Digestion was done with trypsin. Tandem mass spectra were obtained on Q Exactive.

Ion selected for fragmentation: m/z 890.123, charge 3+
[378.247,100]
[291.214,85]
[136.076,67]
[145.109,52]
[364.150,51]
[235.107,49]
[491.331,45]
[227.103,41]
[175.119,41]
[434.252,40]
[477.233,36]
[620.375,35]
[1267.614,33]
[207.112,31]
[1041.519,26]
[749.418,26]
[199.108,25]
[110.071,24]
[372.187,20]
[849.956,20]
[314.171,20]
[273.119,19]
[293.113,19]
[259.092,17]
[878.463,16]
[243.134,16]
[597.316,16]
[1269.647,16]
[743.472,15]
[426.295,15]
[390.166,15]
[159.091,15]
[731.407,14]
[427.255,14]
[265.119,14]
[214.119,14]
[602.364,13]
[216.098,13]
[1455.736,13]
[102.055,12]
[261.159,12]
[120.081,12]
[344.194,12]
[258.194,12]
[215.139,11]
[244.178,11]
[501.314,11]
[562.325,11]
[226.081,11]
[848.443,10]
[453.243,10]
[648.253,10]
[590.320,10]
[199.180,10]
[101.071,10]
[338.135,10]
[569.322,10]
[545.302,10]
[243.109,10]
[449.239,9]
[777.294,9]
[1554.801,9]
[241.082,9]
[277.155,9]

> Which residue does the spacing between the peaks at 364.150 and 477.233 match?
Between the peaks lies a gap of 113.083, matching leucine or isoleucine (L/I), for which the residue mass is 113.084.

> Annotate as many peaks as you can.
* 291.214 = y1
* 378.247 = y2
* 491.331 = y3
* 620.375 = y4
* 749.418 = y5
* 878.463 = y6
* 1041.519 = y7
* 1267.614 = y9
* 235.107 = b2
* 364.150 = b3
* 477.233 = b4
* 590.320 = b5
* 602.364 = y4-H2O
* 731.407 = y5-H2O
* 207.112 = a2
* 449.239 = a4
* 562.325 = a5
* 199.108 = int PE-CO
* 214.119 = int VN
* 215.139 = int EL-CO
* 216.098 = int SQ
* 227.103 = int PE
* 241.082 = int EE-H2O
* 243.109 = int NQ
* 243.134 = int EL
* 259.092 = int EE
* 265.119 = int EY-CO
* 273.119 = int SQG
* 293.113 = int EY
* 314.171 = int AEL
* 372.187 = int VSQG
* 390.166 = int PEY
* 427.255 = int AELL
* 648.253 = int PEYEE
* 777.294 = int PEYEEE
* 101.071 = Q immonium
* 102.055 = E immonium
* 136.076 = Y immonium
* 145.109 = cleaved tag

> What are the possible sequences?
YAELLVSQGVVNQPEYEEEISK(+144.10), 0.99